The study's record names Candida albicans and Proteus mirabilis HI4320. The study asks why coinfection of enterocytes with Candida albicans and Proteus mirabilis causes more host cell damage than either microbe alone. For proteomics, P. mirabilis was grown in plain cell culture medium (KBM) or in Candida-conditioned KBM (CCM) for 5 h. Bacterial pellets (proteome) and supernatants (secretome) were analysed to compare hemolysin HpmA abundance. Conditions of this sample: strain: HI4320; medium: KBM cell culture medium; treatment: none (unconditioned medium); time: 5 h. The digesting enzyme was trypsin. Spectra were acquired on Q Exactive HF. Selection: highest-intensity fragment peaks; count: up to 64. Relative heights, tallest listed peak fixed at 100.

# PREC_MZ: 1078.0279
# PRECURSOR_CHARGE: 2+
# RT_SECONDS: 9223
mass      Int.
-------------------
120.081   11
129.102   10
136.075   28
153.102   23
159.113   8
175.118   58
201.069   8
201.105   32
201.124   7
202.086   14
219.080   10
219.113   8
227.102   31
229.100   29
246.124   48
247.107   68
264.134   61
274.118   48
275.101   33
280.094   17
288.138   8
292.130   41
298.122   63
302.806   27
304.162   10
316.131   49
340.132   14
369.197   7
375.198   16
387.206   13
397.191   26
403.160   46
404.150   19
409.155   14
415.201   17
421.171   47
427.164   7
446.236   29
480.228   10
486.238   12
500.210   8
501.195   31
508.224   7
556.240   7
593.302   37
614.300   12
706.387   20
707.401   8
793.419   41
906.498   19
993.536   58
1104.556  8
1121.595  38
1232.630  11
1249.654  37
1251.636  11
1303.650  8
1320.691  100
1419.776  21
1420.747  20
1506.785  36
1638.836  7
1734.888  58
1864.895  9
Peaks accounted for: 1320.691 = y12 | 298.122 = int. PMS-H2O | 264.134 = a2 | 1734.888 = y16 | 175.118 = y1 | 993.536 = y9 | 316.131 = int. PMS | 274.118 = b2-H2O | 421.171 = b3 | 403.160 = b3-H2O | 292.130 = b2 | 793.419 = y7 | 1121.595 = y10 | 593.302 = y5 | 1249.654 = y11 | 1506.785 = y14 | 275.101 = b2-NH3 | 201.105 = int. PM-CO | 227.102 = int. EP | 501.195 = b4-NH3 | 229.100 = int. PM | 446.236 = y4 | 136.075 = immonium Y | 706.387 = y6 | 906.498 = y8 | 404.150 = b3-NH3 | 415.201 = int. PMSV | 375.198 = y3 | 614.300 = int. PMSVAQ | 486.238 = int. PMSVA | 1232.630 = y11-NH3 | 120.081 = immonium F | 219.080 = int. MS | 304.162 = y2 | 500.210 = b4-H2O | 201.069 = int. MS-H2O | 219.113 = int. FA | 201.124 = int. SL
Candidate: QYEPMSVAQQSLSLFAAER
Estimated confidence: 99%
Modified residues: none
Molecular formula: C94H147N25O31S
Monoisotopic mass: 2154.0416 Da
Precursor error: -0.1 ppm
Backbone bonds with an ion: 15 of 18
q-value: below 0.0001
Measured neutral mass: 2154.041 Da
Residues the ladder does not order: Q1-Y2, P4-M5, S6-V7